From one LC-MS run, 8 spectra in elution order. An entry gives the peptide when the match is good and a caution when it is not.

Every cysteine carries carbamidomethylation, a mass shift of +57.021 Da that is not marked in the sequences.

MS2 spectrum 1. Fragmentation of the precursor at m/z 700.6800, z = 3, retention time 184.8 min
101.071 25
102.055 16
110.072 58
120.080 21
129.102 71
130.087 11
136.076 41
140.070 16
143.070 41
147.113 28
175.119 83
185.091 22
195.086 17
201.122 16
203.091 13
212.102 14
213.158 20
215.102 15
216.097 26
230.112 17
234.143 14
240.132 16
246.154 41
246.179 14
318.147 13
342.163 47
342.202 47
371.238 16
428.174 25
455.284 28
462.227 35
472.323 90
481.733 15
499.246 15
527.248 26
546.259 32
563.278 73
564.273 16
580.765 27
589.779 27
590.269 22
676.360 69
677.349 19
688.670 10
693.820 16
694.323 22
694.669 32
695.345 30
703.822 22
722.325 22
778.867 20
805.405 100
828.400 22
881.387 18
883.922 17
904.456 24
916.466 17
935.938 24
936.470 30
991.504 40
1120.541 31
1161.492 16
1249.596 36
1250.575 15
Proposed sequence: QTSQVIGHEESVELTSEAR (near certain)
Molecular formula: C86H142N26O35 | Bonds covered: 15 of 18 | Species: Homo sapiens
Assigned peaks:
mz,ion
805.41,y7
175.12,y1
563.28,y5
676.36,y6
110.07,H immonium
342.20,int. VEL
246.15,y2
991.50,y9
1249.60,y11
462.23,y4
694.67,prec-H2O(3+)
546.26,y5-NH3
1120.54,y10
589.78,b11-H2O(2+)
527.25,b5-NH3
216.10,int. SQ
101.07,a1
428.17,b4-NH3
935.94,y17(2+)
904.46,y8
703.82,b13-H2O(2+)
694.32,y12(2+) 13C
590.27,b11-NH3(2+)
722.33,y13(2+)
828.40,y15(2+)
778.87,y14(2+)
213.16,int. VI
195.09,int. GH
230.11,b2
883.92,y16-NH3(2+)
102.06,E immonium
693.82,y12(2+)
481.73,b9-H2O(2+)
212.10,b2-H2O

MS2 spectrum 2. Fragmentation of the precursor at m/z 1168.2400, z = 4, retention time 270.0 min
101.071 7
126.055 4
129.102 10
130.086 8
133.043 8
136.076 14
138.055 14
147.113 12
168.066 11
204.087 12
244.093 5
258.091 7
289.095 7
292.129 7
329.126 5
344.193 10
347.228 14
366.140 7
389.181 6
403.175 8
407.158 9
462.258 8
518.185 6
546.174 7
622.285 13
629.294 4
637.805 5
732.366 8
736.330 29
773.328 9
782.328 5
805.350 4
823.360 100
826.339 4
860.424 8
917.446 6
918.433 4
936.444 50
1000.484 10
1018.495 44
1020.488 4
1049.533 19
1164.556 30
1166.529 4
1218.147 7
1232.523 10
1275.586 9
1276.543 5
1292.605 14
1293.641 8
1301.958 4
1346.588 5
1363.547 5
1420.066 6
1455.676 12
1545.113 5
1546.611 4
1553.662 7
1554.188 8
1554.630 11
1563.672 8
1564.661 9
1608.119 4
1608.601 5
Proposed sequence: KNTPYQQGTPCAGCPDDCDKGLCTNSCQYQDLLSNCDSLK isolated at M+1 (toss-up); alternatively KNTPYQQGTPCAGCPDDCDKGLCTN[+0.9840]SCQYQDLLSNCDSLK (long shot); alternatively KNTPYQQGTPCAGCPDDCDKGLCTNSCQ[+0.9840]YQDLLSNCDSLK (long shot)
Species: Homo sapiens
Assigned peaks (best match):
mz,ion
823.36,y7
936.44,y8
1018.50,b9
1164.56,y10
736.33,y6
1049.53,y9
136.08,Y immonium
347.23,y3
1292.61,y11
622.29,y5
147.11,y1
1455.68,y12
344.19,b3
1232.52,b22(2+)
1000.48,b9-H2O
129.10,y1-H2O
773.33,b14-H2O(2+)
407.16,int. YQD
1275.59,b11
462.26,y4
860.42,b7
133.04,C(cam) immonium
732.37,b6
130.09,y1-NH3
1563.67,b14
403.18,y7-H2O(2+)
258.09,int. PC
1553.66,y26(2+)
101.07,Q immonium
289.10,int. CQ
292.13,int. YQ
917.45,b8
1420.07,b25(2+)
389.18,int. PYQ
244.09,int. QD
329.13,int. PCA
637.81,y11-H2O(2+)
782.33,b14(2+)
805.35,y7-H2O
918.43,y8-H2O
629.29,b11-H2O(2+)

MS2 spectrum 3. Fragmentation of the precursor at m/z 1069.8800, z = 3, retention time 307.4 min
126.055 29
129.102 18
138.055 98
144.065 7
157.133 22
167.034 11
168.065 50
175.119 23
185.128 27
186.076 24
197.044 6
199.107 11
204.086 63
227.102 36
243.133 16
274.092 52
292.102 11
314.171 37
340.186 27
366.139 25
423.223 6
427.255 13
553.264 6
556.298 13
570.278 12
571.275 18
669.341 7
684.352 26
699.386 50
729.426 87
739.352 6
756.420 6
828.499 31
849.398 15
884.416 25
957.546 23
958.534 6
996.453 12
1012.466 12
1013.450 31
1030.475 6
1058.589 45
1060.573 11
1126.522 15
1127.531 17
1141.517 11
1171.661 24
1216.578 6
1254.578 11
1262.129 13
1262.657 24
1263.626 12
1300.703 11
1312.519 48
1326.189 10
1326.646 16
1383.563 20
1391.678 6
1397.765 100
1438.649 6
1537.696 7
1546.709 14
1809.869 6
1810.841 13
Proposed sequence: ALELEGAPAKDQTN[+0.9840]EELPEITEVPESIKR (likely); alternatively ALELEGAPAKDQ[+0.9840]TNEELPEITEVPESIKR (long shot)
Too few site-determining ions to place the modification firmly.
Species: Homo sapiens
Assigned peaks (best match):
mz,ion
1397.77,y12
729.43,y6
699.39,y12(2+)
1058.59,y9
314.17,b3
227.10,int. PE
828.50,y7
185.13,b2
340.19,int. ELP
684.35,b7
1171.66,y10
1262.66,y22(2+)
175.12,y1
957.55,y8
157.13,a2
1326.65,y24(2+)
243.13,int. LE
849.40,b16(2+)
1810.84,b17
427.26,b4
556.30,b5
570.28,int. PEITE
199.11,int. PE-CO
1300.70,y11
669.34,int. PEITEV

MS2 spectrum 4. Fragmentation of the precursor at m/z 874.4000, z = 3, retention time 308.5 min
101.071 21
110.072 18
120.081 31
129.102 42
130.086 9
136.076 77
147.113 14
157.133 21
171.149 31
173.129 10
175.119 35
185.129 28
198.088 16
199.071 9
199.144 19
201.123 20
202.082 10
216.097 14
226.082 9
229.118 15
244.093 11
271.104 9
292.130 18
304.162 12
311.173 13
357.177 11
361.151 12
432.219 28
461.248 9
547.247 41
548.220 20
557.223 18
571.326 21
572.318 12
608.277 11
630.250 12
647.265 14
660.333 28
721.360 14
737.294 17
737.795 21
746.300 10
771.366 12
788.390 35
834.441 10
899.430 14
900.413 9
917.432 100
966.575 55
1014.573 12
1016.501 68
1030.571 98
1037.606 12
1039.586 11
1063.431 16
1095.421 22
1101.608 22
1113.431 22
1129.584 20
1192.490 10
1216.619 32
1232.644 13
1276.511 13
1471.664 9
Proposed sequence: VDQSHSEDNTYQSLVEQLDQER isolated at M+1 (very likely)
Molecular formula: C107H166N32O45 | Bonds covered: 12 of 21 | Species: Homo sapiens
Assigned peaks:
mz,ion
917.43,y7
136.08,Y immonium
1016.50,y8
547.25,y4
175.12,y1
788.39,y6
1216.62,y10
432.22,y3
660.33,y5
737.80,b13-NH3(2+)
101.07,Q immonium
201.12,int. SL
548.22,b10-H2O(2+)
1129.58,y9
110.07,H immonium
292.13,int. YQ
557.22,b10(2+)
737.29,b13-H2O(2+)
198.09,int. QS-H2O
229.12,int. VE
899.43,y7-H2O
216.10,int. QS
1276.51,b11
304.16,y2
630.25,b11-NH3(2+)
771.37,y6-NH3
244.09,int. DQ
357.18,int. VEQ
746.30,b13(2+)
173.13,int. SL-CO
900.41,y7-NH3

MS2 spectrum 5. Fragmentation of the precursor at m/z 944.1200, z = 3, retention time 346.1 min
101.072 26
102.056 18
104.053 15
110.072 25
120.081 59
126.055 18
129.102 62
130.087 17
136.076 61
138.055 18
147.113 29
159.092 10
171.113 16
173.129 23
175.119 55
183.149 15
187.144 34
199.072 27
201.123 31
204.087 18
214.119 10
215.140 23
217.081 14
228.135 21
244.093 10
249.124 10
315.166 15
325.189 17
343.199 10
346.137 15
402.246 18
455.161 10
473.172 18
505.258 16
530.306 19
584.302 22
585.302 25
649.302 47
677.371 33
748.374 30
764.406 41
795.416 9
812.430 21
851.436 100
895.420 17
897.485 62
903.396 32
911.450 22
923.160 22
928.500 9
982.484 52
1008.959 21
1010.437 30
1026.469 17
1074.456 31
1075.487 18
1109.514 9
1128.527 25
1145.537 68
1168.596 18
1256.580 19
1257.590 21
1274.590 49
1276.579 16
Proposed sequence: SLSSNLVNIDQNGNVEYMSSFQNIR isolated at M+1 (likely); alternatively SLSSNLVNIDQN[+0.9840]GNVEYMSSFQNIR (long shot)
Species: Homo sapiens
Assigned peaks (best match):
mz,ion
851.44,y7
1145.54,y9
136.08,Y immonium
120.08,F immonium
175.12,y1
982.48,y8
1274.59,y10
764.41,y6
677.37,y5
201.12,b2
101.07,Q immonium
1128.53,y9-NH3
585.30,b6-H2O 13C
173.13,a2
584.30,b6-H2O
228.14,int. NL
1257.59,y10-H2O 13C
530.31,y4
1256.58,y10-H2O
402.25,y3
102.06,E immonium
104.05,M immonium
315.17,int. SNL
214.12,int. VN
244.09,int. DQ
928.50,b9

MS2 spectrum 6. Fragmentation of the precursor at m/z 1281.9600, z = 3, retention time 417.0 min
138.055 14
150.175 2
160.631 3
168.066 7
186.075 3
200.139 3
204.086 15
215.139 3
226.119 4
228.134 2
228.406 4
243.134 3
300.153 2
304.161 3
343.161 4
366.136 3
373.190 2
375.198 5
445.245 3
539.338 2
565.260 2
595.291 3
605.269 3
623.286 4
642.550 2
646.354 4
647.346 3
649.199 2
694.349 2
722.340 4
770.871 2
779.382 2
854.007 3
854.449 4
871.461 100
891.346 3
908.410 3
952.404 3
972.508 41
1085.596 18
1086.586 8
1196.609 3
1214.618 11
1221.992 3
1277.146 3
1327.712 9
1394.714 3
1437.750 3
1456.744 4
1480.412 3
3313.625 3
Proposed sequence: IVCSYVGENTLCESQYLAGELELELTPQGTLAER isolated at M+1 (very likely)
Molecular formula: C165H264N42O59S2 | Bonds covered: 14 of 33 | Species: Homo sapiens
Assigned peaks:
mz,ion
871.46,y8
972.51,y9
1085.60,y10
1214.62,y11
1327.71,y12
375.20,y3
226.12,int. PQ
1456.74,y13
623.29,b5
854.45,y8-NH3
722.34,b6
646.35,y6
243.13,int. EL
304.16,y2
908.41,b8
1196.61,y11-H2O
215.14,int. TL
595.29,a5
605.27,b5-H2O
300.15,int. GEL
373.19,b3
779.38,b7

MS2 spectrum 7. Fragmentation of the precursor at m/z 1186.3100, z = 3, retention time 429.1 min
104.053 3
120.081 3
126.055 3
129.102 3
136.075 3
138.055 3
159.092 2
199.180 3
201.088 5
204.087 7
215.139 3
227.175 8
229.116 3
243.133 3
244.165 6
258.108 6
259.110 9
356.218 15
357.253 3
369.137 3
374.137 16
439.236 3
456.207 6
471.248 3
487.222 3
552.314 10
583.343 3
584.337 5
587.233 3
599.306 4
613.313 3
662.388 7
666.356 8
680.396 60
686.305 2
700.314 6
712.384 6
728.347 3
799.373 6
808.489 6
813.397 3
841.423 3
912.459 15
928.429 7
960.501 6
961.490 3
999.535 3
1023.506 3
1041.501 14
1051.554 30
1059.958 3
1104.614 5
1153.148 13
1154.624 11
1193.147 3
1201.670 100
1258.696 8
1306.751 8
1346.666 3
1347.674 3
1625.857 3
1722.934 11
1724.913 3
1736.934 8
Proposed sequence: ILEVEGAEAEIPPPFINPFWGGSALLKPPEPIK isolated at M+1 (very likely)
Molecular formula: C170H259N37O46 | Bonds covered: 15 of 32 | Species: Homo sapiens
Assigned peaks:
mz,ion
1201.67,y22(2+)
680.40,y6
356.22,b3
912.46,b9
1041.50,b10
1153.15,y21(2+)
552.31,int. PPPFI
666.36,int. PPPFIN
1306.75,y13
227.18,b2
662.39,y6-H2O
712.38,b7
808.49,y7
258.11,int. EGA
1104.61,y20(2+)
584.34,b5
201.09,int. AE
199.18,a2
1023.51,b10-H2O
841.42,b8
583.34,y5
215.14,int. LE-CO
243.13,int. LE
1193.15,y22-NH3(2+)
129.10,y1-H2O
357.25,y3
229.12,int. EV
120.08,F immonium
159.09,W immonium

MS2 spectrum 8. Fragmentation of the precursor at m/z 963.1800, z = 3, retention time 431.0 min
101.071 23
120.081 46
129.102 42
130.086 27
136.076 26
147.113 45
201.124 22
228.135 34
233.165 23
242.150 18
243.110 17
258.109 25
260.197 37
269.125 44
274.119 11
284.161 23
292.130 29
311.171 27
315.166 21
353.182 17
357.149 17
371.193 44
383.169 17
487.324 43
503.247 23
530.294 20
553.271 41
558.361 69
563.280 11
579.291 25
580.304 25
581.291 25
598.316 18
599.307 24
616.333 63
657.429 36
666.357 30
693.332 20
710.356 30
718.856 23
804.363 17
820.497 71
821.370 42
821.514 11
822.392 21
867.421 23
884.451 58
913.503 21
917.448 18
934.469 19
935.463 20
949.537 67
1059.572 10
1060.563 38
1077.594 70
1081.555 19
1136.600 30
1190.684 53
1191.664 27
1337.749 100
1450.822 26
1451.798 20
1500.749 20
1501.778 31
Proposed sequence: ISTSLNPGNPVNN[+0.9840]QIFLQEYVANLLK (long shot); alternatively ISTSLNPGNPVN[+0.9840]NQIFLQEYVANLLK (long shot); alternatively ISTSLNPGNPVNNQ[+0.9840]IFLQEYVANLLK (long shot); alternatively ISTSLNPGN[+0.9840]PVNNQIFLQEYVANLLK (long shot)
Too few site-determining ions to place the modification firmly.
Species: Homo sapiens
Assigned peaks (best match):
mz,ion
1337.75,y11
820.50,y7
1077.59,y9
558.36,y5
949.54,y8
616.33,b6
884.45,b9
1190.68,y10
120.08,F immonium
147.11,y1
269.13,int. NPG
371.19,b4-H2O
487.32,y4
129.10,y1-H2O
1060.56,y9-NH3
260.20,y2
657.43,y6
228.14,int. LN
1136.60,y20(2+)
130.09,y1-NH3
311.17,int. NPV
1450.82,y12
136.08,Y immonium
579.29,int. PGNPVN
258.11,int. QE
599.31,b6-NH3
284.16,b3-H2O
101.07,Q immonium
867.42,b9-NH3
201.12,b2
315.17,int. SLN
530.29,y9-H2O(2+)
598.32,b6-H2O
242.15,int. QI
383.17,int. NPGN
1059.57,y18(2+)

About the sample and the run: The sample under study is from Homo sapiens. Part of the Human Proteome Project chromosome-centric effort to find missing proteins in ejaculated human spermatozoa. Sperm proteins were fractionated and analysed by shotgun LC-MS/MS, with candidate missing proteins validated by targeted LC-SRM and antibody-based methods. The sample: material: ejaculated spermatozoa. Cleaved with trypsin. The fragmentation method was HCD.